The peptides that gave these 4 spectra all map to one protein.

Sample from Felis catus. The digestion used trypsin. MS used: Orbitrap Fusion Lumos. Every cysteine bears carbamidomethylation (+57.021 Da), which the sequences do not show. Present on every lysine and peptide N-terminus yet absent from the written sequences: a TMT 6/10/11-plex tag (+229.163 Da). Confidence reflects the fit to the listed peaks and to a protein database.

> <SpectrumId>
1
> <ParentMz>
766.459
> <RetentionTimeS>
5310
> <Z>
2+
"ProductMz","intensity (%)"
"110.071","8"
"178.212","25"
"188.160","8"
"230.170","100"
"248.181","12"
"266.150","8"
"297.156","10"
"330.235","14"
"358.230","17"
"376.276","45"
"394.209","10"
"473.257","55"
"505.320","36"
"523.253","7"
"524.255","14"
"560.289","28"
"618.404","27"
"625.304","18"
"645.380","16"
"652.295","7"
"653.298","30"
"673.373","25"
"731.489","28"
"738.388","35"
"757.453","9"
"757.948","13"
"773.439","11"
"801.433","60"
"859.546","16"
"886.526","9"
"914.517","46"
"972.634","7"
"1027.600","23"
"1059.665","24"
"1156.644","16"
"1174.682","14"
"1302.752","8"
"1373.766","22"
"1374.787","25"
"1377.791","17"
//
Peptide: QDSLQLIEK
Conf.: almost certain
Assigned peaks: 230.170 intact tag; 801.433 b5; 473.257 b2; 914.517 b6; 376.276 y1; 505.320 y2; 560.289 b3; 731.489 y4; 618.404 y3; 673.373 b4; 1059.665 y7; 1027.600 b7; 358.230 b1; 645.380 a4; 1156.644 b8; 859.546 y5; 1174.682 y8; 330.235 a1; 757.948 precursor-NH3++; 773.439 a5; 757.453 precursor-H2O++; 886.526 a6; 972.634 y6

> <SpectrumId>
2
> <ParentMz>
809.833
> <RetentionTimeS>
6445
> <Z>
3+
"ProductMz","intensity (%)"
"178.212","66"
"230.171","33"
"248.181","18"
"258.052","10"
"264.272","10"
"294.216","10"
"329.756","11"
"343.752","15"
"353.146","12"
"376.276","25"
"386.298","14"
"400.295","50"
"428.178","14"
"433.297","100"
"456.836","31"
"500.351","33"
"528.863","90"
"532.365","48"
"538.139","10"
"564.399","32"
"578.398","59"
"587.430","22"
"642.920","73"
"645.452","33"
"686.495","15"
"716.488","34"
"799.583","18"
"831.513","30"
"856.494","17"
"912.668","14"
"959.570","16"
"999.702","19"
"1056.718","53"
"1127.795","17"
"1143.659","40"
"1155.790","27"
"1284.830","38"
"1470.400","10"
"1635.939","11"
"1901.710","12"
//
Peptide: KVLLSGVEPSGADALVGK
Conf.: almost certain
Assigned peaks: 433.297 y2; 528.863 b6++; 642.920 b8++; 578.398 b7++; 1056.718 b6; 400.295 b3++; 532.365 y3; 1143.659 y10; 1284.830 b8; 716.488 y5; 230.171 intact tag; 500.351 b5++; 645.452 y4; 456.836 b4++; 831.513 y6; 1155.790 b7; 376.276 y1; 587.430 b1; 999.702 b5; 799.583 b3; 1127.795 a7; 959.570 y8; 686.495 b2; 343.752 b2++; 428.178 PSGAD internal; 912.668 b4; 294.216 b1++

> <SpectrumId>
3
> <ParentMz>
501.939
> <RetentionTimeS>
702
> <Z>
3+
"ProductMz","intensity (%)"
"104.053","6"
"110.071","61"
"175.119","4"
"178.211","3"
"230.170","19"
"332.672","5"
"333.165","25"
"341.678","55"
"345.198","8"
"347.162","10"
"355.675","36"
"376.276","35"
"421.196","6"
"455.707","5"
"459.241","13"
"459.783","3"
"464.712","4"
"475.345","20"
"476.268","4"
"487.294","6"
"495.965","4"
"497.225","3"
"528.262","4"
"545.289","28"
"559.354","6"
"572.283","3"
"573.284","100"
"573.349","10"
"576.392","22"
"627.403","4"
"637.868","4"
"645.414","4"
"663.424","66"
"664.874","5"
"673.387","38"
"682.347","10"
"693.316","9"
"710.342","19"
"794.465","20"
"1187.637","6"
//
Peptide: DNNHMSTVK
Conf.: almost certain
Assigned peaks: 573.284 b3; 663.424 y4; 110.071 H immonium; 355.675 b4++; 376.276 y1; 545.289 a3; 576.392 y3; 475.345 y2; 794.465 y5; 230.170 intact tag; 710.342 b4; 459.241 b2; 682.347 a4; 347.162 b4-NH3++; 693.316 b4-NH3; 345.198 b1; 104.053 M immonium; 421.196 b5++; 455.707 b6-H2O++; 645.414 y4-H2O; 464.712 b6++

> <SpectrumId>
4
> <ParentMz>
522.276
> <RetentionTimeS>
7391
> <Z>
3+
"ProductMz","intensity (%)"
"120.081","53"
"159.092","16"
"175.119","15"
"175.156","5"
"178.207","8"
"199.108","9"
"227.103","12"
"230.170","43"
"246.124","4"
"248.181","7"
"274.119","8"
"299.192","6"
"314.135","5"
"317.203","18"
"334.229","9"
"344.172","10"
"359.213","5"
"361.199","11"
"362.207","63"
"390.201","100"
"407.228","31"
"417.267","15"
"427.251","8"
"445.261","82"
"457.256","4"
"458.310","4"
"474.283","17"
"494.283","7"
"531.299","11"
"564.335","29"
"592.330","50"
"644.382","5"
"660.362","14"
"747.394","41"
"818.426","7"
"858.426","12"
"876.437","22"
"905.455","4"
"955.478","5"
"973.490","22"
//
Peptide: SQFPESWLWR
Conf.: almost certain
Assigned peaks: 445.261 b2; 120.081 F immonium; 592.330 b3; 230.170 intact tag; 747.394 y5; 564.335 a3; 876.437 y6; 973.490 y7; 317.203 b1; 474.283 y3; 159.092 W immonium; 417.267 a2; 175.119 y1; 660.362 y4; 858.426 y6-H2O; 227.103 PE internal; 361.199 y2; 344.172 y2-NH3; 199.108 PE-CO internal; 427.251 b2-H2O; 274.119 SW internal; 818.426 b5; 314.135 PES internal; 955.478 y7-H2O; 905.455 b6; 457.256 y3-NH3; 246.124 SW-CO internal

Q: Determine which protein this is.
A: Complement C3 (C3, A0ABI8ASK7).